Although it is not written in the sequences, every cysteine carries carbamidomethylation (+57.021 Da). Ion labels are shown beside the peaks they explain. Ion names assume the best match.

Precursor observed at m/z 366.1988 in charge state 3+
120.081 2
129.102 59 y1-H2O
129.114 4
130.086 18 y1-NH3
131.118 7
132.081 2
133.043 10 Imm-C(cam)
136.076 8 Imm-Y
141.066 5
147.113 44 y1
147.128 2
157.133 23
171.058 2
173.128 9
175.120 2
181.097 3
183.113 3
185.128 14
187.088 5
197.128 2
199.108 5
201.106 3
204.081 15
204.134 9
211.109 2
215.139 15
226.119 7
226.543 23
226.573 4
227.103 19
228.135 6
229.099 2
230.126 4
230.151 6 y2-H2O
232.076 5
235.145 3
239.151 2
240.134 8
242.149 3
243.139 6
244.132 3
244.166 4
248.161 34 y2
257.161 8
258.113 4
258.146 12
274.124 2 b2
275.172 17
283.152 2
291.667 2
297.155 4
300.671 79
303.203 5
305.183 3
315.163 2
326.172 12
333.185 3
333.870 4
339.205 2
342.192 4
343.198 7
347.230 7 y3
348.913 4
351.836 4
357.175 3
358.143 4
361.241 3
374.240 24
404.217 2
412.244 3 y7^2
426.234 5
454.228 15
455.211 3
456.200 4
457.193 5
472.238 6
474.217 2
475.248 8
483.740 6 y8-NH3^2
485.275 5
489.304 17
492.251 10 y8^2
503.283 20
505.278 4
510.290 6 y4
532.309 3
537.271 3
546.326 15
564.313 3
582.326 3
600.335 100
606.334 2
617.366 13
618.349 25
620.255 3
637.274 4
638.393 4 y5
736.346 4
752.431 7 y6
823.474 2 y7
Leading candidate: ICANKYVTK - very strong
Formula: C48H81N13O14S
Precursor error: -0.1 ppm
Matched intensity: 24%
Backbone bonds with an ion: 8 of 8
Observed mass: 1095.575 Da
Another precursor seems to contribute: LAATAVGK/2 at m/z 365.73, with b2 185.128 | y2 204.134 | y3 303.203 | y4 374.240 | y6 546.326 | y7 617.366

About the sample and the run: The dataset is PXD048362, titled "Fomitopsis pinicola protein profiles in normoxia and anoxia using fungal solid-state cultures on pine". Source species: Fomitopsis pinicola. The protein sample was treated with trypsin for digestion. These spectra were measured on Orbitrap Exploris 480.